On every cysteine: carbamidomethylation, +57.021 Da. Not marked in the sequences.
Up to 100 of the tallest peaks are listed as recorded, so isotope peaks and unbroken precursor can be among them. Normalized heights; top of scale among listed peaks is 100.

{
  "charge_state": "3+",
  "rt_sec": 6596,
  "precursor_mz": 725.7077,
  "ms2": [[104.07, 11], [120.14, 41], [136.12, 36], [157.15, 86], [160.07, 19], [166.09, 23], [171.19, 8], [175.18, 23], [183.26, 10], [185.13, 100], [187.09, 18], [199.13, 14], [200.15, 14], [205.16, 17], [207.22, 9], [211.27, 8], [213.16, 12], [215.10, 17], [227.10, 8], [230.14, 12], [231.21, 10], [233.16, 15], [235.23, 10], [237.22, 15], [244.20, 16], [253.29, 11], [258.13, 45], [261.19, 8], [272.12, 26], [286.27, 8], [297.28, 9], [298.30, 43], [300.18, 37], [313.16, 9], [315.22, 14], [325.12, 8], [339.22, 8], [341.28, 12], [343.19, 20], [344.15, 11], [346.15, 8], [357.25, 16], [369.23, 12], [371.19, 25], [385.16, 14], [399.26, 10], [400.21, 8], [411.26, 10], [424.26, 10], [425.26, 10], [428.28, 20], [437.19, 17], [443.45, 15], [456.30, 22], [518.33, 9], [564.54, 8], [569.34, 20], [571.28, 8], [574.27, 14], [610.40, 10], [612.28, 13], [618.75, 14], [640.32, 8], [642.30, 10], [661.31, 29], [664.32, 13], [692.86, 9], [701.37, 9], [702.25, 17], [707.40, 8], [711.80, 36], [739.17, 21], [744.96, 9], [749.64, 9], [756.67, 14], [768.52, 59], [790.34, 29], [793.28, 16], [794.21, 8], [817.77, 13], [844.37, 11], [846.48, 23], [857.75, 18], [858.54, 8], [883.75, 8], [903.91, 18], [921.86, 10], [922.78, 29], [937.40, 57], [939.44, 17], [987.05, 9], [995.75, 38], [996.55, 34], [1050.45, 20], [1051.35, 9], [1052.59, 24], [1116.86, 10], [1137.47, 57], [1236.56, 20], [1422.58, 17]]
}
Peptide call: ALLADGVLGEVSLFESHFDR
Est. probability: 99%
Runners-up: none in contention
Chemical formula: C98H151N25O31
Theoretical neutral mass: 2174.1008 Da
Intensity explained: 48%
Backbone bonds with an ion: 16 of 19
Measured neutral mass: 2174.101 Da
Order not shown by the fragments: G6-V7, G9-E10, F18-D19
Fragment matches:
* 120.14 = immonium F
* 157.15 = a2 or y1-18
* 175.18 = y1
* 185.13 = b2
* 272.12 = y2-18
* 298.30 = b3
* 341.28 = a4
* 369.23 = b4
* 437.19 = y3
* 456.30 = a5 or y11(3+)
* 564.54 = y15(3+)
* 569.34 = y9(2+)
* 574.27 = y4
* 618.75 = y10(2+)
* 640.32 = b7
* 661.31 = y5
* 711.80 = y12(2+)
* 768.52 = y13(2+)
* 790.34 = y6
* 846.48 = y15(2+)
* 903.91 = y16(2+)
* 937.40 = y7
* 939.44 = b10 or y17(2+)
* 995.75 = y18(2+)
* 1050.45 = y8
* 1051.35 = y8 iso1
* 1052.59 = y19(2+)
* 1137.47 = y9
* 1236.56 = y10
* 1422.58 = y12

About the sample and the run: Enzymatic digestion was performed using trypsin. Acquisition was done on Orbitrap Fusion Lumos. Low-resolution MS/MS; allow 0.5 m/z on fragment masses.